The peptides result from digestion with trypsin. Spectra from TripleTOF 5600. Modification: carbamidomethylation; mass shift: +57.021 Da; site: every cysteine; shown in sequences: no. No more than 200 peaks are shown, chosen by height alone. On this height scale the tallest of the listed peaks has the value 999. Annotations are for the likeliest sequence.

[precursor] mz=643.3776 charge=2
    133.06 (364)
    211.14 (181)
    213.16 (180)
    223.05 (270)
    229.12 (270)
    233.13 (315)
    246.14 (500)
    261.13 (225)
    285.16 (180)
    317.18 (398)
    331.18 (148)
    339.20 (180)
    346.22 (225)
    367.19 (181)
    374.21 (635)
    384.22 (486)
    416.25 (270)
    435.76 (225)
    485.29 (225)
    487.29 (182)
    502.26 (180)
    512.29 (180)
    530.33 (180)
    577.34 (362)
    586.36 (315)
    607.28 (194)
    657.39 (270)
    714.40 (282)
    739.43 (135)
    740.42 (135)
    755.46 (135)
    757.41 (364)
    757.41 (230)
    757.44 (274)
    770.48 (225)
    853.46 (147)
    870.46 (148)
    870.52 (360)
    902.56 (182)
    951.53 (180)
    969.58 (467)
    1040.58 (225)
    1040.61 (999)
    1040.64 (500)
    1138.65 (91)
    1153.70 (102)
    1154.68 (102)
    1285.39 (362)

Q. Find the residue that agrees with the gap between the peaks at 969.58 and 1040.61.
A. The residue mass of alanine (A) is 71.04, which matches the gap of 71.03.

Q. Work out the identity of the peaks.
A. 1040.61 b10, 374.21 PYI internal, 246.14 y2, 384.22 b4, 969.58 b9, 317.18 y3, 133.06 y1, 870.52 b8, 233.13 PY-CO internal, 586.36 PYILV internal, 229.12 y2-NH3, 416.25 y4, 657.39 PYILVA internal, 757.41 b7, 261.13 PY internal, 487.29 PYIL internal, 902.56 y8, 367.19 b4-NH3, 213.16 LV internal, 285.16 b3, 512.29 y5-NH3, 951.53 b9-H2O, 853.46 b8-NH3, 739.43 b7-H2O, 740.42 b7-NH3, 1153.70 b11

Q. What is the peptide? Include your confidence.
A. QVGVPYILVALN [0.99]

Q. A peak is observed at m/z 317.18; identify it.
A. For m/z 317.18, the assignment is y3: the last 3 residues (ALN), charge 1+.

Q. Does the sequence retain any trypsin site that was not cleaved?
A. There are none.

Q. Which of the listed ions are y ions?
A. y1, y2, y3, y4 and y8.

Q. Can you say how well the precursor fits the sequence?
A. The mass error is -2.7 ppm, as the calculated m/z is 643.3794.